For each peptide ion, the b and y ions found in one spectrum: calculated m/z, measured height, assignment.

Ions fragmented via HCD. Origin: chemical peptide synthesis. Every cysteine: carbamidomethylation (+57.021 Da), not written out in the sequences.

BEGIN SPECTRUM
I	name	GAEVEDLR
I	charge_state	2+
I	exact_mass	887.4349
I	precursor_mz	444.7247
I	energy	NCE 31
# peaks
Masse 129.066 Int. 371 "b(2)"
Masse 175.119 Int. 187 "y(1)"
Masse 258.108 Int. 200 "b(3)"
Masse 266.640 Int. 5 "y(4)^2"
Masse 288.203 Int. 999 "y(2)"
Masse 316.174 Int. 13 "y(5)^2"
Masse 357.177 Int. 13 "b(4)"
Masse 403.230 Int. 200 "y(3)"
Masse 532.273 Int. 494 "y(4)"
Masse 631.341 Int. 533 "y(5)"
Masse 760.384 Int. 320 "y(6)"
END SPECTRUM

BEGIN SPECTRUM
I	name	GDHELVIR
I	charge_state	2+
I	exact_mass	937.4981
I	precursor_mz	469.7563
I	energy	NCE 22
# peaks
Masse 173.056 Int. 20 "b(2)"
Masse 175.119 Int. 109 "y(1)"
Masse 288.203 Int. 63 "y(2)"
Masse 310.115 Int. 205 "b(3)"
Masse 383.732 Int. 999 "y(6)^2"
Masse 387.271 Int. 107 "y(3)"
Masse 439.157 Int. 177 "b(4)"
Masse 441.246 Int. 102 "y(7)^2"
Masse 500.355 Int. 233 "y(4)"
Masse 552.241 Int. 85 "b(5)"
Masse 629.398 Int. 292 "y(5)"
Masse 651.310 Int. 67 "b(6)"
Masse 764.394 Int. 47 "b(7)"
Masse 766.457 Int. 22 "y(6)"
END SPECTRUM

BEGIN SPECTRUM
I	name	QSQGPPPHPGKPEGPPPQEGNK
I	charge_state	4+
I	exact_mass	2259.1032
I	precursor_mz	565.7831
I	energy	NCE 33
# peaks
Masse 147.113 Int. 185 "y(1)"
Masse 216.098 Int. 209 "b(2)"
Masse 318.177 Int. 138 "y(3)"
Masse 385.196 Int. 105 "y(7)^2"
Masse 415.201 Int. 100 "b(8)^2"
Masse 433.722 Int. 74 "y(8)^2"
Masse 447.220 Int. 103 "y(4)"
Masse 462.233 Int. 138 "y(9)^2"
Masse 492.238 Int. 130 "b(10)^2"
Masse 523.599 Int. 114 "y(15)^3"
Masse 556.286 Int. 150 "b(11)^2"
Masse 575.278 Int. 252 "y(5)"
Masse 575.280 Int. 252 "y(11)^2"
Masse 588.301 Int. 575 "y(17)^3"
Masse 620.651 Int. 629 "y(18)^3"
Masse 639.659 Int. 775 "y(19)^3"
Masse 667.839 Int. 101 "y(13)^2"
Masse 672.331 Int. 356 "y(6)"
Masse 682.345 Int. 182 "y(20)^3"
Masse 711.355 Int. 208 "y(21)^3"
Masse 716.365 Int. 999 "y(14)^2"
Masse 769.384 Int. 416 "y(7)"
Masse 833.421 Int. 173 "y(16)^2"
Masse 866.437 Int. 103 "y(8)"
Masse 881.947 Int. 364 "y(17)^2"
Masse 923.458 Int. 110 "y(9)"
Masse 1149.553 Int. 113 "y(11)"
END SPECTRUM

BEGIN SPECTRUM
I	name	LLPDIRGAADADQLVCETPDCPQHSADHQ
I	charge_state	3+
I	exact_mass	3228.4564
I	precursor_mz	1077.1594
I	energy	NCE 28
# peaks
Masse 147.076 Int. 133 "y(1)"
Masse 227.175 Int. 328 "b(2)"
Masse 284.135 Int. 257 "y(2)"
Masse 470.199 Int. 169 "y(4)"
Masse 540.220 Int. 232 "y(9)^2"
Masse 557.231 Int. 231 "y(5)"
Masse 646.260 Int. 648 "y(11)^2"
Masse 668.846 Int. 625 "b(13)^2"
Masse 694.290 Int. 170 "y(6)"
Masse 696.784 Int. 173 "y(12)^2"
Masse 725.388 Int. 424 "b(14)^2"
Masse 841.320 Int. 214 "y(14)^2"
Masse 919.402 Int. 463 "y(8)"
Masse 947.396 Int. 141 "y(16)^2"
Masse 969.983 Int. 239 "b(18)^2"
Masse 1022.563 Int. 144 "b(10)"
Masse 1079.432 Int. 119 "y(9)"
Masse 1208.627 Int. 302 "b(12)"
Masse 1291.512 Int. 999 "y(11)"
Masse 1336.686 Int. 301 "b(13)"
Masse 1392.560 Int. 252 "y(12)"
Masse 1449.770 Int. 251 "b(14)"
Masse 1548.838 Int. 265 "b(15)"
Masse 1681.633 Int. 165 "y(14)"
END SPECTRUM

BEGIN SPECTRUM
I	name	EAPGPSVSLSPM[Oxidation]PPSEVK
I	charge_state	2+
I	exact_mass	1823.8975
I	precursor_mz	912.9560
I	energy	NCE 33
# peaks
Masse 147.113 Int. 171 "y(1)"
Masse 201.087 Int. 93 "b(2)"
Masse 246.181 Int. 100 "y(2)"
Masse 656.361 Int. 999 "y(6)"
Masse 735.879 Int. 144 "y(14)^2"
Masse 812.916 Int. 907 "y(16)^2"
Masse 900.450 Int. 484 "y(8)"
Masse 987.482 Int. 407 "y(9)"
Masse 1100.566 Int. 207 "y(10)"
Masse 1187.598 Int. 475 "y(11)"
Masse 1286.666 Int. 121 "y(12)"
Masse 1373.698 Int. 72 "y(13)"
Masse 1527.772 Int. 76 "y(15)"
END SPECTRUM

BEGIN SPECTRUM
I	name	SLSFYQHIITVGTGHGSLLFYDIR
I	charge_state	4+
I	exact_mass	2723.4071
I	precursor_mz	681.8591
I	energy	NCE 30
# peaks
Masse 175.119 Int. 130 "y(1)"
Masse 201.123 Int. 563 "b(2)"
Masse 288.155 Int. 68 "b(3)"
Masse 288.203 Int. 999 "y(2)"
Masse 403.230 Int. 28 "y(3)"
Masse 566.293 Int. 101 "y(4)"
Masse 610.825 Int. 147 "y(10)^2"
Masse 639.336 Int. 95 "y(11)^2"
Masse 667.030 Int. 83 "y(18)^3"
Masse 689.859 Int. 29 "y(12)^2"
Masse 713.362 Int. 192 "y(5)"
Masse 718.370 Int. 148 "y(13)^2"
Masse 764.071 Int. 98 "y(20)^3"
Masse 767.904 Int. 77 "y(14)^2"
Masse 813.078 Int. 130 "b(22)^3"
Masse 813.094 Int. 130 "y(21)^3"
Masse 818.428 Int. 272 "y(15)^2"
Masse 826.446 Int. 145 "y(6)"
Masse 842.104 Int. 588 "y(22)^3"
Masse 849.934 Int. 30 "b(16)^2"
Masse 874.970 Int. 274 "y(16)^2"
Masse 893.450 Int. 27 "b(17)^2"
Masse 931.512 Int. 198 "y(17)^2"
Masse 939.530 Int. 80 "y(7)"
Masse 976.489 Int. 31 "b(8)"
Masse 1000.042 Int. 200 "y(18)^2"
Masse 1026.562 Int. 97 "y(8)"
Masse 1083.583 Int. 273 "y(9)"
Masse 1145.603 Int. 26 "y(20)^2"
Masse 1277.664 Int. 36 "y(11)"
END SPECTRUM

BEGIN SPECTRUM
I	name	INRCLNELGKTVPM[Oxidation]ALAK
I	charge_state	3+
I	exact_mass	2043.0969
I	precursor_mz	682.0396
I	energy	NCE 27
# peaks
Masse 147.113 Int. 324 "y(1)"
Masse 218.150 Int. 350 "y(2)"
Masse 228.134 Int. 98 "b(2)"
Masse 323.683 Int. 77 "y(6)^2"
Masse 331.234 Int. 75 "y(3)"
Masse 450.721 Int. 239 "b(7)^2"
Masse 487.789 Int. 113 "y(9)^2"
Masse 507.263 Int. 75 "b(8)^2"
Masse 516.299 Int. 160 "y(10)^2"
Masse 572.842 Int. 280 "y(11)^2"
Masse 599.822 Int. 208 "b(10)^2"
Masse 646.359 Int. 999 "y(6)"
Masse 650.346 Int. 656 "b(11)^2"
Masse 657.350 Int. 86 "b(5)"
Masse 699.880 Int. 389 "b(12)^2"
Masse 745.428 Int. 257 "y(7)"
Masse 771.393 Int. 157 "b(6)"
Masse 821.924 Int. 112 "b(14)^2"
Masse 857.442 Int. 337 "b(15)^2"
Masse 900.436 Int. 606 "b(7)"
Masse 913.984 Int. 185 "b(16)^2"
Masse 949.503 Int. 138 "b(17)^2"
Masse 1013.520 Int. 412 "b(8)"
Masse 1031.592 Int. 296 "y(10)"
Masse 1070.541 Int. 365 "b(9)"
Masse 1198.636 Int. 59 "b(10)"
END SPECTRUM

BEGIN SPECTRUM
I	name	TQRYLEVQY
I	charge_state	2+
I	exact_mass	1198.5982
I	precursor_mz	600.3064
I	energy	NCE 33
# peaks
Masse 182.081 Int. 155 "y(1)"
Masse 230.114 Int. 21 "b(2)"
Masse 275.143 Int. 6 "b(4)^2"
Masse 310.140 Int. 55 "y(2)"
Masse 331.685 Int. 18 "b(5)^2"
Masse 386.215 Int. 59 "b(3)"
Masse 396.206 Int. 75 "b(6)^2"
Masse 409.208 Int. 7 "y(3)"
Masse 445.740 Int. 18 "b(7)^2"
Masse 549.278 Int. 48 "b(4)"
Masse 662.362 Int. 137 "b(5)"
Masse 791.405 Int. 999 "b(6)"
Masse 890.473 Int. 343 "b(7)"
Masse 970.499 Int. 25 "y(7)"
Masse 1018.532 Int. 128 "b(8)"
END SPECTRUM

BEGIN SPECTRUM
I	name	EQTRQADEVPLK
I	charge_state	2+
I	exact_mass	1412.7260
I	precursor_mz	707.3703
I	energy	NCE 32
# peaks
Masse 147.113 Int. 245 "y(1)"
Masse 258.108 Int. 12 "b(2)"
Masse 260.197 Int. 91 "y(2)"
Masse 357.250 Int. 999 "y(3)"
Masse 415.194 Int. 14 "b(7)^2"
Masse 456.318 Int. 121 "y(4)"
Masse 479.715 Int. 88 "b(8)^2"
Masse 515.257 Int. 47 "b(4)"
Masse 529.249 Int. 42 "b(9)^2"
Masse 577.775 Int. 30 "b(10)^2"
Masse 578.820 Int. 5 "y(10)^2"
Masse 585.361 Int. 88 "y(5)"
Masse 642.849 Int. 40 "y(11)^2"
Masse 700.388 Int. 17 "y(6)"
Masse 714.353 Int. 19 "b(6)"
Masse 771.425 Int. 13 "y(7)"
Masse 829.380 Int. 256 "b(7)"
Masse 899.483 Int. 10 "y(8)"
Masse 958.422 Int. 520 "b(8)"
Masse 1057.491 Int. 708 "b(9)"
Masse 1156.632 Int. 5 "y(10)"
Masse 1267.628 Int. 88 "b(11)"
END SPECTRUM